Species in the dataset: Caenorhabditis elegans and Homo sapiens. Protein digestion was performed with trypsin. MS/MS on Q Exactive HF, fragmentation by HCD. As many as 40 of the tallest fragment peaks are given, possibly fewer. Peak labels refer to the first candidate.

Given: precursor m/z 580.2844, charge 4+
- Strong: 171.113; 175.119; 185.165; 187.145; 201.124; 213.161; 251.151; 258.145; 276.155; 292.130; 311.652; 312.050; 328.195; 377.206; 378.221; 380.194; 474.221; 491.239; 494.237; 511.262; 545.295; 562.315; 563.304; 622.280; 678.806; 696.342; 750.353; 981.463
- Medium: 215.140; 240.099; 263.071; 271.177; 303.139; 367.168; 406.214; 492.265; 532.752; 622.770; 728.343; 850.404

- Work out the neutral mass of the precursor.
  A neutral mass of 2317.108 Da follows from (m/z − 1.00728) × 4.

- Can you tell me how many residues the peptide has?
  19 residues in total.

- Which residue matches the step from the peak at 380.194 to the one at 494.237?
  With a residue mass of 114.043, asparagine (N) matches the gap of 114.043.

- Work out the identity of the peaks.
  m/z 981.463: y8
m/z 750.353: b6
m/z 311.652: b5(2+)
m/z 251.151: b2
m/z 258.145: y2-H2O
m/z 494.237: b4
m/z 678.806: y11(2+)
m/z 276.155: y2
m/z 380.194: b3
m/z 491.239: y8(2+)
m/z 696.342: y12-CH4SO(2+)
m/z 728.343: y12(2+)
m/z 303.139: b5-NH3(2+)
m/z 367.168: b6-NH3(2+)

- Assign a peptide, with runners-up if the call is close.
  LHENQQIVIDM(+15.99)PEHNVEEK (confident)

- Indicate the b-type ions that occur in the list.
  b2, b3, b4, b5 and b6.

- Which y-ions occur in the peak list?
  y2, y8, y11 and y12.

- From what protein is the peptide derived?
  CTP synthase (ctps-1, A0A8S4QD99, Caenorhabditis elegans), residues 455 to 473.

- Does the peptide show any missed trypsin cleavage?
  None.